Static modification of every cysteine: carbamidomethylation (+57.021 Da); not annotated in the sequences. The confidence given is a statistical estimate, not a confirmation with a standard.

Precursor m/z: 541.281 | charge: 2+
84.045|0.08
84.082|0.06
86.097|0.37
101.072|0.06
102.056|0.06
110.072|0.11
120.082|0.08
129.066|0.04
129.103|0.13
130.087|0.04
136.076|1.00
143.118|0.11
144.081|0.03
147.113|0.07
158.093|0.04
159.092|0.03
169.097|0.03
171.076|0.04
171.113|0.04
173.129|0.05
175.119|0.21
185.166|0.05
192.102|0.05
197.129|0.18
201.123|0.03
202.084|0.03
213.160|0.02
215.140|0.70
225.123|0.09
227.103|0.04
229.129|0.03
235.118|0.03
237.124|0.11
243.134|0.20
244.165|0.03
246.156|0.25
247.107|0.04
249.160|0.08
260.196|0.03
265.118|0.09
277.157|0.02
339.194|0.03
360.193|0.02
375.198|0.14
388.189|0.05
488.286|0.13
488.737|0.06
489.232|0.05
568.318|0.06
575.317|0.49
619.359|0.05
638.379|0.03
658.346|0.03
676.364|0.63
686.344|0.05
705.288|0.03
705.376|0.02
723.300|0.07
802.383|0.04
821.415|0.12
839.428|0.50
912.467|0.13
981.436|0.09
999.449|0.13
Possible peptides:
1) ELYTSLEAR (99%)
Elemental formula: C47H76N12O17
Share of listed intensity explained: 72%
Bonds covered: 7 of 8
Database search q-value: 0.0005
Protein: Globin-sensor domain-containing protein (SMACR_00294, A0A8S9A5U9)
Protein positions: 23-31
Taxon: Sordaria macrospora
Residues whose order the peaks leave open: E1-L2
Ions assigned: 136.076 (imm(Y)); 215.140 (a2); 676.364 (y6); 839.428 (y7); 575.317 (y5); 86.097 (imm(L/I)); 246.156 (y2); 175.119 (y1); 243.134 (b2); 375.198 (y3); 488.286 (y4); 821.415 (y7-H2O); 237.124 (int YT-CO); 265.118 (int YT); 225.123 (b2-H2O); 84.045 (imm(E-H2O)); 249.160 (int LY-CO); 102.056 (a1); 388.189 (b3-H2O); 173.129 (int SL-CO); 489.232 (b4-H2O); 158.093 (y1-NH3); 247.107 (int YT-H2O); 229.129 (y2-NH3); 201.123 (int SL); 277.157 (int LY)

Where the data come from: The biological material was derived from Sordaria macrospora. Conditions of this sample: material: mycelium; medium: Sordaria Westergaard's medium with 50 nM biotin and 40 mg/L arginine; time: 4 days growth; treatment: biotin boost 10 µM, 30 min; extract: biotin affinity purification (Strep-Tactin). Proteins were proteolysed with trypsin. Source instrument: Q Exactive HF. Processing: isotope clusters collapsed and converted to charge 1; other peaks left as measured.